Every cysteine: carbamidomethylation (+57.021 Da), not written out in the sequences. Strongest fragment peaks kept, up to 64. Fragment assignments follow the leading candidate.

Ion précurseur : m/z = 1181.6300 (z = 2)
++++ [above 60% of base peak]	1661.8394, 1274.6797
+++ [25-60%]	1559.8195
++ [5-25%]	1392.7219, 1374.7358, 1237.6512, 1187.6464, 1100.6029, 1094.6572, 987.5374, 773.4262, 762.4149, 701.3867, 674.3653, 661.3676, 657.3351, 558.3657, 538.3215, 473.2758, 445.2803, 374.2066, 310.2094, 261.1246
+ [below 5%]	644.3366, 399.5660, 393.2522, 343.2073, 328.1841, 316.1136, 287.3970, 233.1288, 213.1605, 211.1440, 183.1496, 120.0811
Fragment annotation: 661.3676 = y(6), 762.4149 = y(7) +T, 1237.6512 = y(11), 1661.8394 = y(16), 261.1246 = b(2) +YP, 374.2066 = b(3) +L, 473.2758 = b(4) +V, 701.3867 = b(6) +ID, 644.3366 = y(6)-NH3, 233.1288 = a(2), 445.2803 = a(4), 310.2094 = int(PLV), 328.1841 = int(VID), 538.3215 = int(PLVID), 120.0811 = immonium F
Possible peptides: {"YPLVIDPAGQATNFLTQLMAAK": "probable"}
Molecular formula: C108H172N26O31S; Error: +2.2 ppm; Explained intensity: 45%; Cleavages seen: 7 of 21; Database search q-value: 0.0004; Residues whose order the peaks leave open: Y1-P2, I5-D6, P7-A11, T12-L15, Q17-K22

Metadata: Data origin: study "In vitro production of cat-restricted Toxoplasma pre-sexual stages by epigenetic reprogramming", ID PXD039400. Species listed for the study: Homo sapiens and Toxoplasma gondii RH. Sample conditions: strain: RH AP2XII-1 mAID / AP2XI-2 mAID; material: infected human foreskin fibroblast cells; genotype: AP2XII-1 and AP2XI-2 conditional double knockdown (auxin-inducible degron); treatment: indole-3-acetic acid (AP2 depletion); time: 48 h; medium: DMEM with 10% fetal bovine serum. The digest was prepared with trypsin. The data come from Q Exactive HF.